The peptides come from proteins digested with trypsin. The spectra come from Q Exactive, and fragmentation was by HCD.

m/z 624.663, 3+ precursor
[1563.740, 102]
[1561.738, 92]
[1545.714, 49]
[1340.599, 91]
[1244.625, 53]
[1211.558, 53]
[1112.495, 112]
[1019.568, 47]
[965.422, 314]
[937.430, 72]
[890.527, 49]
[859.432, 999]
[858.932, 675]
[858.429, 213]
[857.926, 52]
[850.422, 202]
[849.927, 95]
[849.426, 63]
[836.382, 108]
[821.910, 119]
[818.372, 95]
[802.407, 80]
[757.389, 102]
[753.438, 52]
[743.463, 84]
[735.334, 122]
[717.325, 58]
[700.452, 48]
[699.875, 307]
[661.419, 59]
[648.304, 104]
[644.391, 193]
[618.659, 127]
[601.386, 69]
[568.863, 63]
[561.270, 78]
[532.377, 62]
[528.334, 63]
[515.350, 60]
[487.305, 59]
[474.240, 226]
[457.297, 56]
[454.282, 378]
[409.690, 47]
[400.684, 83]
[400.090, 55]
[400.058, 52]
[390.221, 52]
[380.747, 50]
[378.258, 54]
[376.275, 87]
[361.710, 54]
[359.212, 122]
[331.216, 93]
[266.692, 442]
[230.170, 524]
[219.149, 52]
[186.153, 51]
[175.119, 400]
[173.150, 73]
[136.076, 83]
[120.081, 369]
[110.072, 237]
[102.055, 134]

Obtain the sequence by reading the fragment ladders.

Precursor (3+) at m/z 624.663: neutral mass 1870.967 Da.

y series, C-terminal residue first, counted from water plus a proton (19.018):
y1 175.119: +156.101 = R
y2 532.377: +357.258 = K(+229.16)
y3 661.419: +129.042 = E
Delta mass, final y ion to intact peptide (MH+): 1210.56 = a gap of unknown composition

Beginning at a proton (1.007), read the b ions from the N-terminus:
b1 359.212: +358.205 = E with the terminal +229.16
b2 474.240: +115.028 = D
b3 561.270: +87.030 = S
b4 648.304: +87.034 = S
b5 735.334: +87.030 = S
b6 836.382: +101.048 = T
b7 965.422: +129.040 = E
b8 1112.495: +147.073 = F
b9 1211.558: +99.063 = V
b10 1340.599: +129.041 = E
From the final b ion to the full peptide (MH+, water subtracted): 513.36 = maybe K(+229.16) + R; order not shown

The match is (tmt)-EDSSSTEFVEK(tmt)R (calculated mass 1870.968 Da).

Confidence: 99%
Fragment matches:
mz,ion
102.055,imm. E
120.081,imm. F
175.119,y1
230.170,whole tag
266.692,y2^2
331.216,y3^2
359.212,b1
380.747,y4^2
454.282,y5^2
474.240,b2
487.305,int EK(tmt)
515.350,y2-NH3
532.377,y2
561.270,b3
618.659,precursor-H2O^3
644.391,y3-NH3
648.304,b4
661.419,y3
699.875,y10^2
717.325,b5-H2O
735.334,b5
743.463,y4-NH3
757.389,y11^2
818.372,b6-H2O
836.382,b6
890.527,y5-NH3
937.430,a7
965.422,b7
1019.568,y6-NH3
1112.495,b8
1211.558,b9
1340.599,b10